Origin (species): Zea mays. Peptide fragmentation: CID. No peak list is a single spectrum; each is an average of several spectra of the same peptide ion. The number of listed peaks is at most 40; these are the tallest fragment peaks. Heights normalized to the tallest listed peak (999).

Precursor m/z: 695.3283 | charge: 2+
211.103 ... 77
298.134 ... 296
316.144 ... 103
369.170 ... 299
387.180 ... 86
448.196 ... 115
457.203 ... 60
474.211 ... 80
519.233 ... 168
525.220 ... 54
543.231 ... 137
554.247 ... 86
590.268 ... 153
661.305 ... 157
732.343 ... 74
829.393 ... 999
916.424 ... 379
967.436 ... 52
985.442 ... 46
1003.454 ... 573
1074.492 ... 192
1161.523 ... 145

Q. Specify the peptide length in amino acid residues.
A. The peptide has 15 residues.

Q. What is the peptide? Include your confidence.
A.
#1 [+42.0106]-SVSASSPAAAAGDEK | near certain, 99%

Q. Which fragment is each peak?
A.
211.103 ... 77 [b2-18]
298.134 ... 296 [b3-18]
316.144 ... 103 [b3]
369.170 ... 299 [b4-18]
387.180 ... 86 [b4]
448.196 ... 115 [y4]
457.203 ... 60 [?]
474.211 ... 80 [b5]
519.233 ... 168 [y5]
525.220 ... 54 [?]
543.231 ... 137 [b6-18]
554.247 ... 86 [?]
590.268 ... 153 [y6]
661.305 ... 157 [y7]
732.343 ... 74 [y8]
829.393 ... 999 [y9]
916.424 ... 379 [y10]
967.436 ... 52 [?]
985.442 ... 46 [y11-18]
1003.454 ... 573 [y11]
1074.492 ... 192 [y12]
1161.523 ... 145 [y13]

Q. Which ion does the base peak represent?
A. m/z 829.393 is due to y9, that is, the last 9 residues (PAAAAGDEK), charge 1+.

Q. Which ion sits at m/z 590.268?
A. m/z 590.268 is identified as y6, representing the last 6 residues (AAGDEK), charge 1+.